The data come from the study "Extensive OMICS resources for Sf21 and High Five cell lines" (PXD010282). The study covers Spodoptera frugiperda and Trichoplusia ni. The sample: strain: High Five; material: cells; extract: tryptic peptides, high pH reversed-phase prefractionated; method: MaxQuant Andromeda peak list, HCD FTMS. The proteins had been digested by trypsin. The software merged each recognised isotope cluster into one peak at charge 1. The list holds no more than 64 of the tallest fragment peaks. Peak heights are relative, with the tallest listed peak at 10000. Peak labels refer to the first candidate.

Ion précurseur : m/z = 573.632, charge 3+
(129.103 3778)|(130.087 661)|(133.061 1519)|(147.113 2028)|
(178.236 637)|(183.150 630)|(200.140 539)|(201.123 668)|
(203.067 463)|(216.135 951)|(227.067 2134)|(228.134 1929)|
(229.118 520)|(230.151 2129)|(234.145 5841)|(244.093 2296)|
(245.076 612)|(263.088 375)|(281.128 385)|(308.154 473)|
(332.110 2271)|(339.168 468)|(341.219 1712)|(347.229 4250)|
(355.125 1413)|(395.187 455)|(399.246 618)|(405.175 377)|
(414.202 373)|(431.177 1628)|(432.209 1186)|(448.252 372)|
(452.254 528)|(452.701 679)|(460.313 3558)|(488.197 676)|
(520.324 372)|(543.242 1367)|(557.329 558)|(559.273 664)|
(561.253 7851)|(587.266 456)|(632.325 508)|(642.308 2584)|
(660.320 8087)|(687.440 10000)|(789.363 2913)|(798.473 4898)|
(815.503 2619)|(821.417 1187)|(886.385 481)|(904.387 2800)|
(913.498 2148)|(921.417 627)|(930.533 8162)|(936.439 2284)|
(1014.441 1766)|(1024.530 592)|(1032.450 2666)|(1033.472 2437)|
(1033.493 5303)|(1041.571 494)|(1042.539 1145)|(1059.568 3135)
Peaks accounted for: 147.11 -> y1+, 234.15 -> y2+, 347.23 -> y3+, 460.31 -> y4+, 687.44 -> y6+, 815.50 -> y7+, 930.53 -> y8+, 1059.57 -> y9+, 230.15 -> b2+, 432.21 -> b4+, 561.25 -> b5+, 281.13 -> b5++, 660.32 -> b6+, 789.36 -> b7+, 395.19 -> b7++, 904.39 -> b8+, 452.70 -> b8++, 1032.45 -> b9+, 129.10 -> y1-H2O+, 130.09 -> y1-NH3+, 216.14 -> y2-H2O+, 557.33 -> y5-NH3+, 798.47 -> y7-NH3+, 399.25 -> y7-H2O++, 913.50 -> y8-NH3+, 1042.54 -> y9-NH3+, 414.20 -> b4-H2O+, 543.24 -> b5-H2O+, 642.31 -> b6-H2O+, 886.39 -> b8-H2O+, 1014.44 -> b9-H2O+, 632.33 -> a6+, 200.14 -> internal LN-CO, 201.12 -> internal LS, 203.07 -> internal SD, 227.07 -> internal DE-H2O, 228.13 -> internal LN, 229.12 -> internal EV, 244.09 -> internal DQ, 245.08 -> internal DE, 332.11 -> internal SDE, 341.22 -> internal LNL, 431.18 -> internal SDEV
Candidates, best first: {"TKSDEVEDQLNLLSK": 0.99}
Mods: none; Molecular formula: C72H123N19O29; Monoisotopic mass: 1717.8734 Da; Cleavages seen: 11 of 14; Precursor neutral mass: 1717.874 Da; Residues whose order the peaks leave open: T1-K2, S3-D4, L10-N11